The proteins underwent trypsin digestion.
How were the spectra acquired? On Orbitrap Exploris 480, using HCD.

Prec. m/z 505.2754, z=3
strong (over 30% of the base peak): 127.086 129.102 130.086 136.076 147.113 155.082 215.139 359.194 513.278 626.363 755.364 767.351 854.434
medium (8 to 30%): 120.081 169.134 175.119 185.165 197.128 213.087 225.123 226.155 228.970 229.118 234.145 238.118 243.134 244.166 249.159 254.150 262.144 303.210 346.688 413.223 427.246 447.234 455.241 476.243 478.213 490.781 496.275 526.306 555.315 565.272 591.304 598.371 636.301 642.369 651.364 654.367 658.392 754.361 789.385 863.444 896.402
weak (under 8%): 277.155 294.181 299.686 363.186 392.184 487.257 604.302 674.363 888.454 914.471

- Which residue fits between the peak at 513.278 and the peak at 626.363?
  Between the peaks lies a gap of 113.085, matching leucine or isoleucine (L/I), for which the residue mass is 113.084.

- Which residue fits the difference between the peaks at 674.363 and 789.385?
  They sit 115.022 apart, and that matches aspartate (D) (residue mass 115.027).

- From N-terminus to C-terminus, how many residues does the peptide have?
  It has 12 residues.

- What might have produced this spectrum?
  LRDQLVDQVHYK - confident

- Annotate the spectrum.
  127.086 [b2-NH3^2], 129.102 [y1-H2O], 136.076 [immonium Y], 147.113 [y1], 130.086 [y1-NH3], 626.363 [b5], 513.278 [b4], 789.385 [y6], 598.371 [a5], 476.243 [b8-NH3^2], 447.234 [y3], 674.363 [y5], 888.454 [y7]

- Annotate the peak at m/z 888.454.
  The identity of the m/z 888.454 peak is y7: the last 7 residues (VDQVHYK), charge 1+.